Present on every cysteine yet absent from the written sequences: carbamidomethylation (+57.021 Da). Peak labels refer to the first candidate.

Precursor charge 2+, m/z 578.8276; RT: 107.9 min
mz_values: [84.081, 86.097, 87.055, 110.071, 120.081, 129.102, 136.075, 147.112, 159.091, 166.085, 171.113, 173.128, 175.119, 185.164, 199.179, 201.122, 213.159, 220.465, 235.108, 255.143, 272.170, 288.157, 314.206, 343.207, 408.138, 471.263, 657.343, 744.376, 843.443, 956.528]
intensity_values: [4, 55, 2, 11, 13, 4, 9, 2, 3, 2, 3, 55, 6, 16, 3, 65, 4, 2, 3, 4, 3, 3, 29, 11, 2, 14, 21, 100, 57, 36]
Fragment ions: 744.376 is y6 | 201.122 is b2 | 843.443 is y7 | 86.097 is imm(L/I) | 173.128 is a2 | 956.528 is y8 | 314.206 is b3 | 657.343 is y5 | 185.164 is internal LV-28 | 471.263 is y4 | 343.207 is y3 | 175.119 is y1 | 213.159 is internal LV | 255.143 is y2-17 | 159.091 is imm(W) | 272.170 is y2
Proposed sequence: SLLVSWQAPR
Est. probability: 99%
Modifications: none
Calculated mass: 1155.6400 Da
Error: +0.5 ppm
Observed mass: 1155.641 Da
Stretches of unproven order: S1-L2

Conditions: The peptides result from digestion with trypsin. Acquisition instrument: Q Exactive Plus.